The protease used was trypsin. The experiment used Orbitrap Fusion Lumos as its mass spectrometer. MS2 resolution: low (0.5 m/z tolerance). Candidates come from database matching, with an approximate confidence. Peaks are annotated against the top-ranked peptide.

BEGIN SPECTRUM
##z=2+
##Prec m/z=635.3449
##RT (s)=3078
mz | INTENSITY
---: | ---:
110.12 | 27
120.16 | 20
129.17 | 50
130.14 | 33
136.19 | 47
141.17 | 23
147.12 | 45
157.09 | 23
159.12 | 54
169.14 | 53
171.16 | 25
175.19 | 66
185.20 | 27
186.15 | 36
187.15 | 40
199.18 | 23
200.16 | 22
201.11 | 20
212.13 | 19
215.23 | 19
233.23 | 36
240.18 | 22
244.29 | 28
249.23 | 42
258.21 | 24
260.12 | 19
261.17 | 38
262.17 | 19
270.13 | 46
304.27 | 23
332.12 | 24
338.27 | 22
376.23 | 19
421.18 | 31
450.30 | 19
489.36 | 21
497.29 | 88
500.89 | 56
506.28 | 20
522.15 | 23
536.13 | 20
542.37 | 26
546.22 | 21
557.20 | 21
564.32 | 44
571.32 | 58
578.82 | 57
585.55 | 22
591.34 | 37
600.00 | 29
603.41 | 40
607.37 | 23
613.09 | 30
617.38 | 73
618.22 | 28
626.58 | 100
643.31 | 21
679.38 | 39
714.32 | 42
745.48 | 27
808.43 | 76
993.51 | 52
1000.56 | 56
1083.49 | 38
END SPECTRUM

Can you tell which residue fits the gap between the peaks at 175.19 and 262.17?
The spacing of 86.98 matches serine (S), whose residue mass is 87.03.

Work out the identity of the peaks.
175.19 [y1]; 262.17 [y2]; 603.41 [y5]; 745.48 [y7]; 1000.56 [y10]; 500.89 [y10++]; 600.00 [y12++]; 169.14 [b2]; 270.13 [b3]; 157.09 [y1-H2O]; 542.37 [y11-H2O++]; 141.17 [a2]; 626.58 [precursor-H2O++]

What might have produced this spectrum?
APTPSAAAEIVSR, firm, 99%

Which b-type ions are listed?
b2 and b3.

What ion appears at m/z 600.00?
The peak at m/z 600.00 belongs to y12++, i.e. the last 12 residues (PTPSAAAEIVSR), charge 2+.

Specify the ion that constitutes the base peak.
The ion precursor-H2O++ accounts for m/z 626.58: the whole peptide after loss of water.

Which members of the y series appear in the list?
y1, y2, y5, y7, y10 and y12.